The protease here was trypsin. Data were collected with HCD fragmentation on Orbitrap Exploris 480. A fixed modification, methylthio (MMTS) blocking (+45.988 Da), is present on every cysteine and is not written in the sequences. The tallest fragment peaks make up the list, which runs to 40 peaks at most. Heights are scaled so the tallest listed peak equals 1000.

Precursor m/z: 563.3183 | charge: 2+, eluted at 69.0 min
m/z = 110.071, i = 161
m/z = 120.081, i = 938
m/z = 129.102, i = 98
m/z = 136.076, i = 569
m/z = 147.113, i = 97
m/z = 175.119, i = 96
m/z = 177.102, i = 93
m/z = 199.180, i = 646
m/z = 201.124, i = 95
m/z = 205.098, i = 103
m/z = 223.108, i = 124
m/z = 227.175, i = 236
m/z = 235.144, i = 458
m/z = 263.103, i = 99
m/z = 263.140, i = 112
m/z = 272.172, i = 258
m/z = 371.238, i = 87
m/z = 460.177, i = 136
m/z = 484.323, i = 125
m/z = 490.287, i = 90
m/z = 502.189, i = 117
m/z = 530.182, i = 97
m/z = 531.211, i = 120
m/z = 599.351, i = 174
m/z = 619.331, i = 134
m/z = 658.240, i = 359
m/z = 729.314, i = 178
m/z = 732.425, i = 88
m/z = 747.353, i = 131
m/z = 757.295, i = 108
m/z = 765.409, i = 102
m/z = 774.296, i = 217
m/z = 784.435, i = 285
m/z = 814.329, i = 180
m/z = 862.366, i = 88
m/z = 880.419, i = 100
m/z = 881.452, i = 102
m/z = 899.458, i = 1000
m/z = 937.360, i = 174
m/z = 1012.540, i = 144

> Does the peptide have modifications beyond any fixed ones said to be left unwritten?
No.

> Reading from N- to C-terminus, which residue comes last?
R (arginine).

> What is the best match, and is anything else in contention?
LLDGQDLVPR
Reliability: 99%

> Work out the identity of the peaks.
175.119 y1
199.180 a2
227.175 b2
272.172 y2
371.238 y3
484.323 y4
599.351 y5
784.435 y7
881.452 y8-18
899.458 y8
1012.540 y9

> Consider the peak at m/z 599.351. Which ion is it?
The peak at m/z 599.351 belongs to y5, i.e. the last 5 residues (DLVPR), charge 1+.

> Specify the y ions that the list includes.
y1, y2, y3, y4, y5, y7, y8 and y9.